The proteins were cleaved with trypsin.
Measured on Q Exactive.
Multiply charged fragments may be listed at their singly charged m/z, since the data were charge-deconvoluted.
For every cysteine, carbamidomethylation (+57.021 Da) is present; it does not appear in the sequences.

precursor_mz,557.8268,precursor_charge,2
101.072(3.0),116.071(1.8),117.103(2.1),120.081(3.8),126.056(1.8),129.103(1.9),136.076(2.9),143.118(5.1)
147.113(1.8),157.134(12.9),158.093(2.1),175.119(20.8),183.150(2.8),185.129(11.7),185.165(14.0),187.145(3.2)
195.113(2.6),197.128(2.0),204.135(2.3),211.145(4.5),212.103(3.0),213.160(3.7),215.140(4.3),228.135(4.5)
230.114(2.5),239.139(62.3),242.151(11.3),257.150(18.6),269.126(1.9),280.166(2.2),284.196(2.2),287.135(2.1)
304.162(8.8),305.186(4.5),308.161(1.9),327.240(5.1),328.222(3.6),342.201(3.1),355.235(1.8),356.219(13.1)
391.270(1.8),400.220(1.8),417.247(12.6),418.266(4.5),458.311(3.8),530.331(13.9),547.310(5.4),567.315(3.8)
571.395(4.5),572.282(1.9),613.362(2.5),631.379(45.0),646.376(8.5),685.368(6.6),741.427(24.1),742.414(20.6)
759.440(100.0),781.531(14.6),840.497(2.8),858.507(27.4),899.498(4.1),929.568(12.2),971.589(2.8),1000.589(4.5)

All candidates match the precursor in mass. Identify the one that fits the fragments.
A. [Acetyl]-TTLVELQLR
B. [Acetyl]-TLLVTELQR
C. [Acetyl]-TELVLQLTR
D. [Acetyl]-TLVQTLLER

Candidate D, [Acetyl]-TLVQTLLER.

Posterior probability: 0.99
Labelled peaks: 101.072 = imm. Q, 116.071 = a1, 158.093 = y1-NH3, 175.119 = y1, 185.165 = int. LV-CO, 187.145 = int. TL-CO, 197.128 = int. TL-H2O, 212.103 = int. QT-H2O, 213.160 = int. LV, 215.140 = int. TL, 228.135 = int. VQ, 230.114 = int. QT, 239.139 = b2-H2O, 257.150 = b2, 287.135 = y2-NH3, 304.162 = y2, 328.222 = a3, 356.219 = b3, 400.220 = y3-NH3, 417.247 = y3, 530.331 = y4, 567.315 = b5-H2O, 613.362 = y5-H2O, 631.379 = y5, 741.427 = y6-H2O, 742.414 = y6-NH3, 759.440 = y6, 840.497 = y7-H2O, 858.507 = y7, 971.589 = y8